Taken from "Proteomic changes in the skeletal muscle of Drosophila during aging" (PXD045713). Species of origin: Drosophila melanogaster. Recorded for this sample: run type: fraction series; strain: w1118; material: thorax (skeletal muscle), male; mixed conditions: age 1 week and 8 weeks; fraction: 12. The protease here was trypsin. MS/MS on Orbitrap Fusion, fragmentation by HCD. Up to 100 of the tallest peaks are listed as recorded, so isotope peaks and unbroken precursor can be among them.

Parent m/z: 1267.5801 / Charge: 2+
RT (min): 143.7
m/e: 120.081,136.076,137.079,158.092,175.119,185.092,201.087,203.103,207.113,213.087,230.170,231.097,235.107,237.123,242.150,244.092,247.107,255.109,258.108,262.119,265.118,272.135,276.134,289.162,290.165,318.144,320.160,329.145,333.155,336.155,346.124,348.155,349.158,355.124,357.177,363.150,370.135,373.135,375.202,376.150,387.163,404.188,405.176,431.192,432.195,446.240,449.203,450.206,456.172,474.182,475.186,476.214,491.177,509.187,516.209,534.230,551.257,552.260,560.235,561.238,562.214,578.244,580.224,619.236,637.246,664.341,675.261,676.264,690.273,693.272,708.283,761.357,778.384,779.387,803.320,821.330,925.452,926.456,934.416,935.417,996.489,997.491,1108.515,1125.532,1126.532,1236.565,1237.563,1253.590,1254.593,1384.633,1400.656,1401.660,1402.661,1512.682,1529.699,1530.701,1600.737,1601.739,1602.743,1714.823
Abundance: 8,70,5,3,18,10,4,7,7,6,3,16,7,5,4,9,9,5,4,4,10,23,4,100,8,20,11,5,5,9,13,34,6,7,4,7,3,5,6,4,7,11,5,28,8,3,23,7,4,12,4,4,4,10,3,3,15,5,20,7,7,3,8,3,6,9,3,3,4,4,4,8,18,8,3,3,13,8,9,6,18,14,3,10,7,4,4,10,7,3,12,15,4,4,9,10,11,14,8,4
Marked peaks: y1 175.12, y2 289.16, y3 404.19, y4 551.26, y5 664.34, y6 778.38, y7 925.45, y8 996.49, y9 1125.53, y10 1253.59, y11 1400.66, y12 1529.70, y13 1600.74, b2 185.09, b3 348.16, b4 449.20, b5 578.24, b6 693.27, b7 821.33, b8 934.42, y1-NH3 158.09, y2-NH3 272.14, y3-NH3 387.16, y4-NH3 534.23, y6-NH3 761.36, y9-NH3 1108.52, y10-NH3 1236.57, y12-NH3 1512.68, b4-H2O 431.19, b5-H2O 560.24, b6-H2O 675.26, b7-H2O 803.32, a3 320.16, internal AE 201.09, internal TE-CO 203.10, internal AY-CO 207.11, internal TE-H2O 213.09, internal TE 231.10, internal AY 235.11, internal YT-CO 237.12, internal QL 242.15, internal DQ 244.09, internal YT-H2O 247.11, internal QE 258.11, internal FN 262.12, internal YT 265.12, internal FQ 276.13, internal AYT-H2O 318.14, internal QEA 329.15, internal AFN 333.16, internal AYT 336.16, internal TED 346.12, internal EDQ-H2O 355.12, internal DQL 357.18, internal EDQ 373.14, internal FNL 375.20, internal EFQ 405.18, internal AFNL 446.24, internal TEDQ 474.18, internal AEFQ 476.21, internal YTED 509.19, imm(F) 120.08, imm(Y) 136.08, imm(Y) iso1 137.08, y2 iso1 290.17, b3 iso1 349.16, b4-H2O iso1 432.20, b4 iso1 450.21, internal TEDQ iso1 475.19, y4 iso1 552.26, b5-H2O iso1 561.24, y6 iso1 779.39, y7 iso1 926.46, b8 iso1 935.42, y8 iso1 997.49, y9 iso1 1126.53, y10-NH3 iso1 1237.56, y10 iso1 1254.59, y11 iso1 1401.66, y11 iso2 1402.66, y12 iso1 1530.70, y13 iso1 1601.74, y13 iso2 1602.74
Interpretation: (+42.01)-AAYTEDQLAEFQEAFNLFDNR, probability 99%
Modified residues: acetylation on the N-terminus
Calculated monoisotopic mass: 2533.1397 Da
Precursor error: +2.3 ppm
Matched intensity: 92%
Bond coverage: 19 of 20
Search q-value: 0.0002
Source protein: Myosin-2 essential light chain (Mlc-c, P54357)